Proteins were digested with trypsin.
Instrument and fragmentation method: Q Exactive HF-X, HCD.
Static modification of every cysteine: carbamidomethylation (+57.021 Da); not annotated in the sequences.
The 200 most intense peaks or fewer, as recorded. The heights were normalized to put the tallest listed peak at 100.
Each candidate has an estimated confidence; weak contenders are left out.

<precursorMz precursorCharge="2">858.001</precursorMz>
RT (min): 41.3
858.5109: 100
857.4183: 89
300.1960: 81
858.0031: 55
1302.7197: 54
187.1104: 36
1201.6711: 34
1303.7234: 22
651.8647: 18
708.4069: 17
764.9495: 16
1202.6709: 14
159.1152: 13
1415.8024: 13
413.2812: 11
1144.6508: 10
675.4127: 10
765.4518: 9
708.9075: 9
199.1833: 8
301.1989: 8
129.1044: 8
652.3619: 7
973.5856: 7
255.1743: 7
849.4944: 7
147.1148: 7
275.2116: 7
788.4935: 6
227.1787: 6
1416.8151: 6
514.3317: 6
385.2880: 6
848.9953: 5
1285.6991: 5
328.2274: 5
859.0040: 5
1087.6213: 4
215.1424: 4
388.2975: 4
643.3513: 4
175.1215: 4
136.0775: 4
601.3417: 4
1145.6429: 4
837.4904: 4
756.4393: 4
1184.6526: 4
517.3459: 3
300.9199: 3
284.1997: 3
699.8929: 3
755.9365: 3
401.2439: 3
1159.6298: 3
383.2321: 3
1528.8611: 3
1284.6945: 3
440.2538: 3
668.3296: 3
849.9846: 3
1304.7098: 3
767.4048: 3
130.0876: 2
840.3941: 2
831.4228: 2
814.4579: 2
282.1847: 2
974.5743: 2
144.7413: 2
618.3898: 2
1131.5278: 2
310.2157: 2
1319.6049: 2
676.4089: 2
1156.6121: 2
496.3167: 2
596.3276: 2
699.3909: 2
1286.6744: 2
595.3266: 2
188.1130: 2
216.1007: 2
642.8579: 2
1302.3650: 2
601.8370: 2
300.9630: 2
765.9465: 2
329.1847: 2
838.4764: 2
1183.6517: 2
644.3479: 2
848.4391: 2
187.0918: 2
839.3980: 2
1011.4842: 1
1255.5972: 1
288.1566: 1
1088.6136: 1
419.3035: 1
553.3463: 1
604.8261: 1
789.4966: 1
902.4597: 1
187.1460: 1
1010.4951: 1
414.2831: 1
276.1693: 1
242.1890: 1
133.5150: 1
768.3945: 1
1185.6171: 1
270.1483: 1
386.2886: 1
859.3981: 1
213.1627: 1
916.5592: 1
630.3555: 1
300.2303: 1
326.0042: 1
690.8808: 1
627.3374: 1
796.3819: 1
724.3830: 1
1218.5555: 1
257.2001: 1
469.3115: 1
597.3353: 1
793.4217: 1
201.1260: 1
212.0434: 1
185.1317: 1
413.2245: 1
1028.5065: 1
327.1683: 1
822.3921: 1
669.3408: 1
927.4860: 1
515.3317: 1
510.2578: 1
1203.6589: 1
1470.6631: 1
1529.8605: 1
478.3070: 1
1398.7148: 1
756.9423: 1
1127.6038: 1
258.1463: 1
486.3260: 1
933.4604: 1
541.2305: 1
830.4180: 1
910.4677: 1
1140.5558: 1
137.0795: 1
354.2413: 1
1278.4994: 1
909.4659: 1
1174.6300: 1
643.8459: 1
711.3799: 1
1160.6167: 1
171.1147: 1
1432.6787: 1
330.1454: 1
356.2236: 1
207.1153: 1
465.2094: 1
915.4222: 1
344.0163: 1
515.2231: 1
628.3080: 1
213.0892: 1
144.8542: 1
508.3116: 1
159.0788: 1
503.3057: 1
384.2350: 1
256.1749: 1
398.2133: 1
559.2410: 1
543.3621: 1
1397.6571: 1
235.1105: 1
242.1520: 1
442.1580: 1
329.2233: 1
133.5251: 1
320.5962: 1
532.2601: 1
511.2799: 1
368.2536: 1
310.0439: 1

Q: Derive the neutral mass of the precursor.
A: Neutral mass: 1713.987 Da; formula: (m/z − 1.00728) × 2.

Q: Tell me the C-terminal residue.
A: Lysine, i.e. K.

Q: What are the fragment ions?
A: 129.1044 is y1-H2O+; 130.0876 is y1-NH3+; 147.1148 is y1+; 159.0788 is internal-TG; 159.1152 is a2+; 171.1147 is internal-LG; 187.1104 is b2+; 187.1460 is internal-IT-CO; 188.1130 is b2+ isotope; 199.1833 is internal-LI-CO; 213.1627 is internal-VL; 215.1424 is internal-IT; 216.1007 is internal-TGG; 227.1787 is internal-LI; 242.1520 is internal-QL; 242.1890 is internal-LK; 257.2001 is y2-H2O+; 275.2116 is y2+; 282.1847 is b3-H2O+; 300.1960 is b3+; 310.2157 is internal-LIT-H2O; 328.2274 is internal-LIT; 329.1847 is internal-ITGG; 330.1454 is internal-TGGN; 385.2880 is a4+; 386.2886 is a4+ isotope; 388.2975 is y3+; 413.2812 is b4+; 414.2831 is b4+ isotope; 496.3167 is b5-H2O+; 514.3317 is b5+; 515.3317 is b5+ isotope; 517.3459 is y4+; 553.3463 is b6-H2O+; 601.3417 is y12++; 618.3898 is y5+; 642.8579 is y13-H2O++; 643.3513 is y13-NH3++; 651.8647 is y13++; 652.3619 is y13++ isotope; 675.4127 is y6+; 699.8929 is y14-NH3++; 708.4069 is y14++; 708.9075 is y14++ isotope; 755.9365 is y15-H2O++; 756.4393 is y15-NH3++; 756.9423 is y15-NH3++ isotope; 764.9495 is y15++; 765.4518 is y15++ isotope; 765.9465 is y15++ 2nd isotope; 788.4935 is y7+; 789.4966 is y7+ isotope; 848.9953 is p-H2O++; 849.4944 is p-NH3++; 858.0031 is p++; 858.5109 is p++ isotope; 910.4677 is b10-NH3+; 916.5592 is y8+; 973.5856 is y9+; 1087.6213 is y10+; 1144.6508 is y11+; 1183.6517 is y12-H2O+; 1184.6526 is y12-NH3+; 1201.6711 is y12+; 1202.6709 is y12+ isotope; 1285.6991 is y13-NH3+; 1302.7197 is y13+; 1303.7234 is y13+ isotope; 1415.8024 is y14+; 1416.8151 is y14+ isotope

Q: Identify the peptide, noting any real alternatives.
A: SVLITGGNGQLGTELKK (prob. 99%)

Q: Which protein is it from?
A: dTDP-4-dehydrorhamnose reductase (rfbD, A0A2R7ZYF1, Carnobacterium divergens), residues 2 to 18.

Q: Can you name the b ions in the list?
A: b2, b3, b4 and b5.